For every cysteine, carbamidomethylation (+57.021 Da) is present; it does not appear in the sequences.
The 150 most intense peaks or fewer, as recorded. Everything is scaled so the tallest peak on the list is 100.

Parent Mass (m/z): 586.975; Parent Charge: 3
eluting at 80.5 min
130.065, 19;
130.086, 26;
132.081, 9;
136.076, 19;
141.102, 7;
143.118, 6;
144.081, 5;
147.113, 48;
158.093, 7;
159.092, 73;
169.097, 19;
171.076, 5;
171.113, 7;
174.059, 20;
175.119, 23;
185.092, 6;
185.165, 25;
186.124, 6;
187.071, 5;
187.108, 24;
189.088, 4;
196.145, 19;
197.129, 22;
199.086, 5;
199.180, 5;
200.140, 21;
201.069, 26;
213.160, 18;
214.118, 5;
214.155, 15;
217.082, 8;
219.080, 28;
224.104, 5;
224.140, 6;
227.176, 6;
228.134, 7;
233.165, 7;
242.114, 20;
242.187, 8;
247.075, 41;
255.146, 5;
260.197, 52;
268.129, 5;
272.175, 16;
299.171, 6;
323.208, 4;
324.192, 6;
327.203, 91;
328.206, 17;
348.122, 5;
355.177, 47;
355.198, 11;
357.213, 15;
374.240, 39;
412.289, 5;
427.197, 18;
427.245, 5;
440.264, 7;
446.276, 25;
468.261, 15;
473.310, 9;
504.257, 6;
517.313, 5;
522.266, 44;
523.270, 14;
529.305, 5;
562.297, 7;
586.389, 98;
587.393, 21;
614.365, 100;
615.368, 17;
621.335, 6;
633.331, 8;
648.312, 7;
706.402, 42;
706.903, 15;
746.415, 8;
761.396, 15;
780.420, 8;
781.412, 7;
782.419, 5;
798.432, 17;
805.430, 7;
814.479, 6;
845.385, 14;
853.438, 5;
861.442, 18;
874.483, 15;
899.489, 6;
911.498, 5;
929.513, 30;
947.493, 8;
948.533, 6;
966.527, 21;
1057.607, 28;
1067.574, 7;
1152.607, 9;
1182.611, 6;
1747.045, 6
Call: MDTPSGIKDSIPAWIK (99%)
Modifications: none
Chemical formula: C79H127N19O24S
Monoisotopic mass: 1757.9022 Da
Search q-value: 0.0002
Protein's organism: Cajanus cajan
Fragment assignments: 147.113 [y1] | 260.197 [y2] | 446.276 [y3] | 517.313 [y4] | 614.365 [y5] | 814.479 [y7] | 929.513 [y8] | 1057.607 [y9] | 529.305 [y9++] | 706.402 [y13++] | 247.075 [b2] | 348.122 [b3] | 130.086 [y1-NH3] | 242.187 [y2-H2O] | 299.171 [y5-NH3++] | 911.498 [y8-H2O] | 805.430 [y15-H2O++] | 648.312 [b13-H2O++] | 219.080 [a2] | 224.104 [int. PSG-H2O] | 242.114 [int. PSG] | 355.177 [int. PAW] | 355.198 [int. PSGI] | 357.213 [int. IKD] | 468.261 [int. IPAW] | 159.092 [W immonium] | 615.368 [y5 iso1] | 706.903 [y13++ iso1]

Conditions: Species of origin: Cajanus cajan. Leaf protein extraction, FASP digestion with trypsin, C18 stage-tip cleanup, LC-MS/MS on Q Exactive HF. The proteins had been digested by trypsin. Acquisition was done on Q Exactive HF.